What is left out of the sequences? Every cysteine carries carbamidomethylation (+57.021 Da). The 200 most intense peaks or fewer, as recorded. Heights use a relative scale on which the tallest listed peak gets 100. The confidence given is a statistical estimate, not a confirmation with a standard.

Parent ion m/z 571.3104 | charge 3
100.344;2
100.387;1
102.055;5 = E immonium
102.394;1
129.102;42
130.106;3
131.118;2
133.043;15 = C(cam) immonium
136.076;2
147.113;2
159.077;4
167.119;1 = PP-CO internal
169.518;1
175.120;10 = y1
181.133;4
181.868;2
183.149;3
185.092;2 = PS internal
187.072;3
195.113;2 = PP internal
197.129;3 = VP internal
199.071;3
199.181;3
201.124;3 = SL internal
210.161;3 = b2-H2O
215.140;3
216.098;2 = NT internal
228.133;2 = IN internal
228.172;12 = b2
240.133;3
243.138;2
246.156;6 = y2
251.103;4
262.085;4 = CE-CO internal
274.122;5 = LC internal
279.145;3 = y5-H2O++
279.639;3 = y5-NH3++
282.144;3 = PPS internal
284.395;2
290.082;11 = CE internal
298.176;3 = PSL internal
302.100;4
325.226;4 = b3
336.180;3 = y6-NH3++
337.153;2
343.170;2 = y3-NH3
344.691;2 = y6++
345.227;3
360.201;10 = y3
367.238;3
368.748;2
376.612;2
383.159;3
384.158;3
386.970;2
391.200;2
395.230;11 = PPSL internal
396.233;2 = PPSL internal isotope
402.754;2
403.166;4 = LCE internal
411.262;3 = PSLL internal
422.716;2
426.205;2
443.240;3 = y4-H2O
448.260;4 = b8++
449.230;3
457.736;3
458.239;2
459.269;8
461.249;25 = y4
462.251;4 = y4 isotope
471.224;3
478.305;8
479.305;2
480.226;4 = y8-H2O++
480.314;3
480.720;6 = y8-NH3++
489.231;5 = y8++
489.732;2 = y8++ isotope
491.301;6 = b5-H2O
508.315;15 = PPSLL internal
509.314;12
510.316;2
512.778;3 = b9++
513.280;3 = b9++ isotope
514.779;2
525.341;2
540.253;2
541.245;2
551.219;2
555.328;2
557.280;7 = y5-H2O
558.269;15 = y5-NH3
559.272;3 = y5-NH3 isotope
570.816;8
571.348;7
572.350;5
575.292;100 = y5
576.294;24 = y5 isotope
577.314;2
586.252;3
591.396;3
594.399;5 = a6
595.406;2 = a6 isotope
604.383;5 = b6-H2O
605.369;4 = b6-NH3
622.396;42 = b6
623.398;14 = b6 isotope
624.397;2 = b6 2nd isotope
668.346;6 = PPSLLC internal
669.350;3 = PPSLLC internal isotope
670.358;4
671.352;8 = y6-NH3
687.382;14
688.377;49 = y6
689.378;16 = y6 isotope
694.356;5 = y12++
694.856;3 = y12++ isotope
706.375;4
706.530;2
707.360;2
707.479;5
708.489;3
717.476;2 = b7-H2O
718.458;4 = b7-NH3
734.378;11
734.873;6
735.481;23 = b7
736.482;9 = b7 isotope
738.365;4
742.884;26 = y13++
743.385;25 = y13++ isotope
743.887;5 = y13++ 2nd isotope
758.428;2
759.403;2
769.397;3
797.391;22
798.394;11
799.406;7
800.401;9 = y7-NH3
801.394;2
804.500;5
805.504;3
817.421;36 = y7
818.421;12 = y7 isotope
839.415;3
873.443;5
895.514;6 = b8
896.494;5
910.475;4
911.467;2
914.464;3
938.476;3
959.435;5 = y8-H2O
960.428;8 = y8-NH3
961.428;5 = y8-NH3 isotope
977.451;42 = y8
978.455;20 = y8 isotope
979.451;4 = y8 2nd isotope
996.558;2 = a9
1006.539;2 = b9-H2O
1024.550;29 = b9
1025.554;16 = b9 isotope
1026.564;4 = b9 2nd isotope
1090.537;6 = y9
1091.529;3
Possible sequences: {"KVPPSLLCEINTNAR": 0.99}
Formula: C73H126N22O23S
Calculated mass: 1710.9087 Da
Intensity explained: 70%
Cleavages seen: 11 of 14
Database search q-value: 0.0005
Precursor neutral mass: 1710.909 Da

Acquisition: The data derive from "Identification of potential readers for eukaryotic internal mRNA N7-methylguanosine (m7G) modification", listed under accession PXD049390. The sample originates from Homo sapiens. The proteins had been digested by trypsin. Run on Orbitrap Fusion Lumos.